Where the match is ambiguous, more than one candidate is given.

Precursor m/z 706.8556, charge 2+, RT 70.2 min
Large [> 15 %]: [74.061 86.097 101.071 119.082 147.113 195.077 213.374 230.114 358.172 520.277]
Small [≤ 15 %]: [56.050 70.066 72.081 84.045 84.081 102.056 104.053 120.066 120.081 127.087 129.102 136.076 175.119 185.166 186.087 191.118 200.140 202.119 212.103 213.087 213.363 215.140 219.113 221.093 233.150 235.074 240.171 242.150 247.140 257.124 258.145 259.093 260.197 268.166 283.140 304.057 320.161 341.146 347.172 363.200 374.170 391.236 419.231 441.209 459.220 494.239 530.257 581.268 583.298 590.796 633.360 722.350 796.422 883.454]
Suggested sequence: TQQTASYLPFEK 99%
Chemical formula: C64H97N15O21 | Calculated monoisotopic mass: 1411.6983 Da | Share of listed intensity explained: 64% | Neutral mass: 1411.697 Da
Labelled peaks: 147.11 -> y1, 520.28 -> y4, 633.36 -> y5, 796.42 -> y6, 883.45 -> y7, 230.11 -> b2, 358.17 -> b3, 459.22 -> b4, 530.26 -> b5, 129.10 -> y1-18, 258.15 -> y2-18, 583.30 -> y10-18(2+), 212.10 -> b2-18, 213.09 -> b2-17, 341.15 -> b3-17, 441.21 -> b4-18, 74.06 -> a1, 202.12 -> a2, 257.12 -> int. QQ, 374.17 -> int. PFE, 70.07 -> imm(P), 84.05 -> imm(E-18), 84.08 -> imm(K-17), 86.10 -> imm(L/I), 101.07 -> imm(Q), 102.06 -> imm(E), 120.08 -> imm(F), 136.08 -> imm(Y)

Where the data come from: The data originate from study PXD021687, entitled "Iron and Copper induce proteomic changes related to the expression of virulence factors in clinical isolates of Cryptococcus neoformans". Source species: Cryptococcus neoformans VNI. Recorded for this sample: strain: clinical isolate 2807 (VNI); material: cytoplasmic protein extract of yeast cells; medium: minimal medium. The digesting enzyme was trypsin. Analysis was carried out on Q Exactive HF.